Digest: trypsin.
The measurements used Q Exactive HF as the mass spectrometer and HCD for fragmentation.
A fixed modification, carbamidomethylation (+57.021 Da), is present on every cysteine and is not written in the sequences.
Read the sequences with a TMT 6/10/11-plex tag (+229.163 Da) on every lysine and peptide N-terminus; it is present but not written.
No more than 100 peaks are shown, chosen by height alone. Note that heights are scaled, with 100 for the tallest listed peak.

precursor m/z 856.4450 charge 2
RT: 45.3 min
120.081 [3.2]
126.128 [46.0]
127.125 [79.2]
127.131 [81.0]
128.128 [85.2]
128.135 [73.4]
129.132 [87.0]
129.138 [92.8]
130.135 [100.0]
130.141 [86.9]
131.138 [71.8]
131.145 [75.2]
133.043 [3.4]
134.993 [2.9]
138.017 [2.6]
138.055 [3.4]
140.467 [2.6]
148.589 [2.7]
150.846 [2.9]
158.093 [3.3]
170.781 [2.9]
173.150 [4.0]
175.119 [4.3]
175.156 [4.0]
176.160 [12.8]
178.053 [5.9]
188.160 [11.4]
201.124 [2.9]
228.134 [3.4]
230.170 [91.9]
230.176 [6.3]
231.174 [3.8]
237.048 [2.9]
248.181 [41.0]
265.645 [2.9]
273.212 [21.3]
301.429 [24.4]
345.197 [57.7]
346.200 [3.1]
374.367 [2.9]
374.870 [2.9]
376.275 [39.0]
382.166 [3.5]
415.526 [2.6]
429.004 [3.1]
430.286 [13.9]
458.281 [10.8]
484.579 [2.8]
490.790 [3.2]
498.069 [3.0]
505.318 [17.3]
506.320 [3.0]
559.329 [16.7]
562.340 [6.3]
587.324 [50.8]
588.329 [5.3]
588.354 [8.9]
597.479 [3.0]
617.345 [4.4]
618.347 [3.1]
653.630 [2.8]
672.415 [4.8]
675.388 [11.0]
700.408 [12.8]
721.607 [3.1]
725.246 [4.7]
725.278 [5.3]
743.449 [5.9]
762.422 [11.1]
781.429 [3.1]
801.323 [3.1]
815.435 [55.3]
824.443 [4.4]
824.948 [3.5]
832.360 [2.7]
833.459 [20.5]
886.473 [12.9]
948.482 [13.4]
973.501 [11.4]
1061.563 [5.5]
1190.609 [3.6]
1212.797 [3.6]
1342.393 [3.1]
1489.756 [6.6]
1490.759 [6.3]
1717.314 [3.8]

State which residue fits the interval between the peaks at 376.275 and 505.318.
The gap amounts to 129.043; the matching residue is glutamate (E) at residue mass 129.043.

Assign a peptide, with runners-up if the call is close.
* DLELDASSM(ox)EK, 99%

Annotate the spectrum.
126.13 tag reporter, 127.13 tag reporter, 127.13 tag reporter, 128.13 tag reporter, 128.14 tag reporter, 129.13 tag reporter, 129.14 tag reporter, 130.14 tag reporter, 130.14 tag reporter, 131.14 tag reporter, 131.15 tag reporter, 230.17 tag ion, 231.17 tag ion isotope, 345.20 b1+, 346.20 b1+ isotope, 376.28 y1+, 430.29 a2+, 458.28 b2+, 505.32 y2+, 506.32 y2+ isotope, 559.33 a3+, 587.32 b3+, 588.33 b3+ isotope, 588.35 y3-CH4SO+, 672.42 a4+, 675.39 y4-CH4SO+, 700.41 b4+, 762.42 y5-CH4SO+, 815.44 b5+, 824.44 prec-CH4SO++, 824.95 prec-CH4SO++ isotope, 833.46 y6-CH4SO+, 886.47 b6+, 948.48 y7-CH4SO+, 973.50 b7+, 1061.56 y8-CH4SO+, 1190.61 y9-CH4SO+